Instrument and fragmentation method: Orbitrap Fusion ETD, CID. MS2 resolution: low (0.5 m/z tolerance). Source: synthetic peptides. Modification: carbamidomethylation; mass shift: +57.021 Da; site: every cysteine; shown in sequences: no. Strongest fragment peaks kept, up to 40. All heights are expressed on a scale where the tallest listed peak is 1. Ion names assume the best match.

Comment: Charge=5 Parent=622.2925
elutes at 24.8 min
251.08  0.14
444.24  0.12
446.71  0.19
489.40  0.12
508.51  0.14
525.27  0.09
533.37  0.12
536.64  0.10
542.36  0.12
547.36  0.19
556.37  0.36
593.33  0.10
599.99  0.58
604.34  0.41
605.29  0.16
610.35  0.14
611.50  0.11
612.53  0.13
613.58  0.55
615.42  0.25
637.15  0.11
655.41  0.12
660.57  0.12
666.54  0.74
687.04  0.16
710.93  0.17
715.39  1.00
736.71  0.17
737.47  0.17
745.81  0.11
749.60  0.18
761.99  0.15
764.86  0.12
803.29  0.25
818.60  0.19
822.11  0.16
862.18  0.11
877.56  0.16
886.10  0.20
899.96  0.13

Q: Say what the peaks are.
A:
| m/z | ion |
|---|---|
| 525.27 | y4 |
| 655.41 | y11++ |
| 822.11 | y14++ |
| 886.10 | y15++ |
| 666.54 | y17+++ |
| 764.86 | y20+++ |
| 803.29 | y21+++ |
| 251.08 | b2 |
| 556.37 | b10++ |
| 761.99 | b14++ |
| 818.60 | b15++ |
| 899.96 | b16++ |
| 489.40 | y8++ or b13+++ |

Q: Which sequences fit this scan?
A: LHLAEHDGTHPEQGLYTCAAEHDLHQK 99%

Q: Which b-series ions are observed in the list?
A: b2, b10, b14, b15 and b16.

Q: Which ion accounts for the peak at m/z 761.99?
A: Assignment for m/z 761.99: b14++, i.e. the first 14 residues (LHLAEHDGTHPEQG), charge 2+.